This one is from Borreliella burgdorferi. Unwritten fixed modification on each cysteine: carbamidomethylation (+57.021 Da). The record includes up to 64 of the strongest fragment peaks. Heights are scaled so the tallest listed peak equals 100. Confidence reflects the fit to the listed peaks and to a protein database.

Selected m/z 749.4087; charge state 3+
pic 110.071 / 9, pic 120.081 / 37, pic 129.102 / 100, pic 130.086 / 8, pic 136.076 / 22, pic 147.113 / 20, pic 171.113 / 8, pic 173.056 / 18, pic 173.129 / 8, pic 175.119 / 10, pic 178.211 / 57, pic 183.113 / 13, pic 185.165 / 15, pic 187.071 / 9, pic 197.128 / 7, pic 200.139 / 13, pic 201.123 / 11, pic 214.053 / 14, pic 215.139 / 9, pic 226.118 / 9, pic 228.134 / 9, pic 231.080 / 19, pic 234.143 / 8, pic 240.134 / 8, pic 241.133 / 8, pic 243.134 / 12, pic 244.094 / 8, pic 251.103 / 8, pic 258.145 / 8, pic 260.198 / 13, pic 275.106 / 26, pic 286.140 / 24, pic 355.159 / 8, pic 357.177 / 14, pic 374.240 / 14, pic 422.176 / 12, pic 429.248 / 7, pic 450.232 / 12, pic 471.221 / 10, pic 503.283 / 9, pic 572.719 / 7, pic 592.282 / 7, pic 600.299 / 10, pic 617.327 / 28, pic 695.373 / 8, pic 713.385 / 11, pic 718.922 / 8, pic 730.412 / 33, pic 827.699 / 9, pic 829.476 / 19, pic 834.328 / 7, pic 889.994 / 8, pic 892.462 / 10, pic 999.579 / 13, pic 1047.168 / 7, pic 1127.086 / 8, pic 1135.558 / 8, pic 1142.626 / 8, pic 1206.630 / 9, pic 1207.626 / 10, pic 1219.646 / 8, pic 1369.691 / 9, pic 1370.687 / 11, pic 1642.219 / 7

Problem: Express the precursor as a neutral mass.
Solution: Neutral mass: 2245.204 Da; formula: (m/z − 1.00728) × 3.

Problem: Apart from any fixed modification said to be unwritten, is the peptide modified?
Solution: Affirmative: acetylation on the N-terminus.

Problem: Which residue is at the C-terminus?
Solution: The residue is lysine (K).

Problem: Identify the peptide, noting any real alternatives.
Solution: [Acetyl]-TMFLGLKEDGLGLVLNENLK (secure, 99%)

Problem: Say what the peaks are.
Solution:
* 120.081 = imm(F)
* 129.102 = y1-H2O
* 130.086 = y1-NH3
* 147.113 = y1
* 228.134 = int. GLG
* 260.198 = y2
* 275.106 = b2
* 286.140 = int. DGL
* 357.177 = int. LNE
* 374.240 = y3
* 422.176 = b3
* 471.221 = int. LNEN
* 503.283 = y4
* 592.282 = b5
* 600.299 = y5-NH3
* 617.327 = y5
* 713.385 = y6-NH3
* 730.412 = y6
* 829.476 = y7
* 999.579 = y9

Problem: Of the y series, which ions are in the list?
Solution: y1, y2, y3, y4, y5, y6, y7 and y9.

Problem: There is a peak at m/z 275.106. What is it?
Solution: m/z 275.106 is labelled b2, which refers to the first 2 residues (TM), charge 1+.

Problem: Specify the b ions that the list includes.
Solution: b2, b3 and b5.

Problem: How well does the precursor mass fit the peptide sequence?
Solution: We calculate m/z 749.4082, so the error is +0.7 ppm.